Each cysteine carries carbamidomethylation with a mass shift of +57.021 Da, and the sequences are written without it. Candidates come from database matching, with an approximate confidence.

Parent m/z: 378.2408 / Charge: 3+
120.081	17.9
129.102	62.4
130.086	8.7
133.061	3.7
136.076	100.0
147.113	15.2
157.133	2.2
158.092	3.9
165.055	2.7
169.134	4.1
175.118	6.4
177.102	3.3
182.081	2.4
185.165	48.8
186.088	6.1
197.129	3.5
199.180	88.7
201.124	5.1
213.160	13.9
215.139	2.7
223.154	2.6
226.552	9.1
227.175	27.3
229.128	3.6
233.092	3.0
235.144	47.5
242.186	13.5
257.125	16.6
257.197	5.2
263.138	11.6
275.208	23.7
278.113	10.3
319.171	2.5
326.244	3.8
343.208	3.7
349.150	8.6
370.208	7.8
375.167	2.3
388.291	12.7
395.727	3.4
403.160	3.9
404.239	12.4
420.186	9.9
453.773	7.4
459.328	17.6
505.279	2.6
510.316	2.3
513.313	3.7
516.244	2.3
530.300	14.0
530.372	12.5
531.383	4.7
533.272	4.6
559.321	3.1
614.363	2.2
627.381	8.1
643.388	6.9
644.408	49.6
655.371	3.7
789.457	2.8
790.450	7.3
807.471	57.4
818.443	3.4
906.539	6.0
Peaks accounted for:
m/z 147.113: y1
m/z 275.208: y2
m/z 388.291: y3
m/z 459.328: y4
m/z 644.408: y6
m/z 807.471: y7
m/z 404.239: y7^2+
m/z 906.539: y8
m/z 453.773: y8^2+
m/z 510.316: y9^2+
m/z 227.175: b2
m/z 326.244: b3
m/z 129.102: y1-H2O
m/z 130.086: y1-NH3
m/z 257.197: y2-H2O
m/z 627.381: y6-NH3
m/z 790.450: y7-NH3
m/z 395.727: y7-NH3^2+
m/z 199.180: a2
m/z 158.092: NA-CO internal
m/z 185.165: LV-CO internal
m/z 186.088: NA internal
m/z 213.160: LV internal
m/z 235.144: VY-CO internal
m/z 242.186: LK internal
m/z 257.125: NAA internal
m/z 263.138: VY internal
m/z 278.113: YN internal
m/z 349.150: YNA internal
m/z 370.208: NAAL internal
m/z 420.186: YNAA internal
m/z 136.076: Imm-Y
Peptide call: LLVYNAALKK (about even) or LLVYNAAIKK (about even)
Mass alone cannot separate the I and L versions.
Observed mass: 1131.701 Da

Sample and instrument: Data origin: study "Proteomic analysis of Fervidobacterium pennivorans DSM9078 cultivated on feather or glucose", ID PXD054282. Material from Fervidobacterium pennivorans DSM 9078 was analysed. Conditions of this sample: strain: DSM 9078; genome: CP003260. Cleavage enzyme: trypsin. Spectra from Orbitrap Exploris 480.